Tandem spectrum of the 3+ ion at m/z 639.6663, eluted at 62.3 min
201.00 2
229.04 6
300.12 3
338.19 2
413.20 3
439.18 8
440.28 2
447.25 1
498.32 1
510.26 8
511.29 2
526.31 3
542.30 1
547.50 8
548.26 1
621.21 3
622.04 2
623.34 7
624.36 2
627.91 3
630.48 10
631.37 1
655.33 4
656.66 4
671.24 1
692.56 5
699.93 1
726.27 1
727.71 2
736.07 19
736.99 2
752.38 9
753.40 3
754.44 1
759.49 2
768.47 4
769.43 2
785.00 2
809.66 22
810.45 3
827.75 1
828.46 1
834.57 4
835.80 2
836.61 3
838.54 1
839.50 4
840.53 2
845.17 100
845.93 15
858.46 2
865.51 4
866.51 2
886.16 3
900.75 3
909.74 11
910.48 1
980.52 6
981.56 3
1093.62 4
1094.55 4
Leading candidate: VEAFSAAFHVVEQNIQK
How sure: secure, 99%
Chemical formula: C87H133N23O26; Matched intensity: 57%; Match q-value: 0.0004
Ions assigned:
201.00 a2
229.04 b2
300.12 b3
547.50 y9 2+
621.21 y10 2+
630.48 y5
631.37 y5 M+1
692.56 y12 2+
736.07 y13 2+
809.66 y14 2+
845.17 y15 2+
886.16 b16 2+
909.74 y16 2+

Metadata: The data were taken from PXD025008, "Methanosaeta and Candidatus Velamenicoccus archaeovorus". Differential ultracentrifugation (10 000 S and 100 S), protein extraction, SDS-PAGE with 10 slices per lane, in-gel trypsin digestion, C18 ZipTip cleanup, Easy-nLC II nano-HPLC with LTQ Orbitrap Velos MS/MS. Sample details: run type: fraction series; organism: Methanosaeta and Candidatus Velamenicoccus archaeovorus (enrichment culture); material: cells; medium: methanogenic medium with limonene as carbon source; fraction: gel slice 01. Protein digestion was performed with trypsin. Tandem mass spectra were obtained on LTQ Orbitrap Velos by means of CID fragmentation. Fragment tolerance: 0.5 m/z.